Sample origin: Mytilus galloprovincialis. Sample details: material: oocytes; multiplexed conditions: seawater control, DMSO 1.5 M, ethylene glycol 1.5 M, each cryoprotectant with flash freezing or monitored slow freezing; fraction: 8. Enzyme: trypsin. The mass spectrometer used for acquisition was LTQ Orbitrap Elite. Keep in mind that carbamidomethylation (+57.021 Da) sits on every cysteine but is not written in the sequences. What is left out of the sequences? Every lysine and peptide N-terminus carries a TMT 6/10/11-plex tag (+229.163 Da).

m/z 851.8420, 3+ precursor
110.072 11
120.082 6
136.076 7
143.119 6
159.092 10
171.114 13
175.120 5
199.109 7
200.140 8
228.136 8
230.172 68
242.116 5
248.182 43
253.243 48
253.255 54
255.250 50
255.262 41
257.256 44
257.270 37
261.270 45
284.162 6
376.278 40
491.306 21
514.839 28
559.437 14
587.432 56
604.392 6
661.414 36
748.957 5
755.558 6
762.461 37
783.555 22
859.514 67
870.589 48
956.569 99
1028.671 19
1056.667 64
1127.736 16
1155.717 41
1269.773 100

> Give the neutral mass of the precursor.
M = (m/z − 1.00728) × 3 = 2552.504 Da.

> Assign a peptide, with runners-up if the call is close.
KPVSWVNINTPPTGLDK - high, 99%

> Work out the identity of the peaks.
| m/z | ion |
|---|---|
| 143.12 | internal GL-CO |
| 159.09 | W immonium |
| 171.11 | internal GL |
| 199.11 | internal TP |
| 200.14 | internal NI-CO |
| 228.14 | internal NI |
| 230.17 | whole tag |
| 284.16 | internal PVS |
| 376.28 | y1 |
| 491.31 | y2 |
| 559.44 | a1 |
| 587.43 | b1 |
| 604.39 | y3 |
| 661.41 | y4 |
| 748.96 | b9^2 |
| 755.56 | a3 |
| 762.46 | y5 |
| 783.56 | b3 |
| 859.51 | y6 |
| 870.59 | b4 |
| 956.57 | y7 |
| 1028.67 | a5 |
| 1056.67 | b5 |
| 1269.77 | b7 |

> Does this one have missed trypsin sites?
There are none.

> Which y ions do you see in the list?
y1, y2, y3, y4, y5, y6 and y7.